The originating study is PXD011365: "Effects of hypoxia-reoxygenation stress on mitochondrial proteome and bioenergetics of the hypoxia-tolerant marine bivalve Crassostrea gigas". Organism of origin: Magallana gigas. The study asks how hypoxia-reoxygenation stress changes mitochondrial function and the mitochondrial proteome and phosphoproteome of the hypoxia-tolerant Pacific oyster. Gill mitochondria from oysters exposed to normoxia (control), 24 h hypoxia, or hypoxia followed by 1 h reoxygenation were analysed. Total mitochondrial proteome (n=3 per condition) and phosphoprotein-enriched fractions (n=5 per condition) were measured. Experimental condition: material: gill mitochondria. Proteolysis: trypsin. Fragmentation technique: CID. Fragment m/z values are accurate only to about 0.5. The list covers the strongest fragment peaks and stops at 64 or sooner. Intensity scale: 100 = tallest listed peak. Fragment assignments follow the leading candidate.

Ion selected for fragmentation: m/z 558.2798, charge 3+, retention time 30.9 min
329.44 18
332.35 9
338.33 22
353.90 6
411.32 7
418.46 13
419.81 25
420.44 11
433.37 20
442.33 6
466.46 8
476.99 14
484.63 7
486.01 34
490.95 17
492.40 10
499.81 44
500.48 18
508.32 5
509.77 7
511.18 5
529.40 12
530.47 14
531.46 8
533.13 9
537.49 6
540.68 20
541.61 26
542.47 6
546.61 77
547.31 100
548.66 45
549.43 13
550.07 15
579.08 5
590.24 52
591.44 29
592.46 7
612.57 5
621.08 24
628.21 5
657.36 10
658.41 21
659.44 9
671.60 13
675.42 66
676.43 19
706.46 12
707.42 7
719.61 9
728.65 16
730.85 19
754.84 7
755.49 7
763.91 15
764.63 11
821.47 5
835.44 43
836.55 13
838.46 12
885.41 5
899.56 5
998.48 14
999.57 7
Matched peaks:
- 332.35: y3+ +NAK
- 433.37: y4+ +T
- 547.31: y5+ +N
- 675.42: y6+ +Q
- 338.33: y6++
- 838.46: y7+ +Y
- 419.81: y7++
- 492.40: b5+
- 706.46: b7+ +VD
- 353.90: b7++
- 835.44: b8+ +E
- 418.46: b8++
- 998.48: b9+ +Y
- 499.81: b9++
- 621.08: b11++ +QN
- 671.60: b12++ +T
- 728.65: b13++ +N
- 657.36: y6-H2O+
- 658.41: y6-NH3+
- 821.47: y7-NH3+
- 490.95: b9-H2O++
- 763.91: b14++ or y13-H2O++
- 659.44: y6-NH3+ isotope
- 676.43: y6+ isotope
- 707.42: b7+ isotope
- 836.55: b8+ isotope
- 999.57: b9+ isotope
Ranking:
1) AGHIIVDEYQNTNAK, probability 99%
Elemental formula: C72H113N21O25 | Theoretical neutral mass: 1671.8216 Da | Mass error: -2.4 ppm | Matched intensity: 51% | Observed mass: 1671.818 Da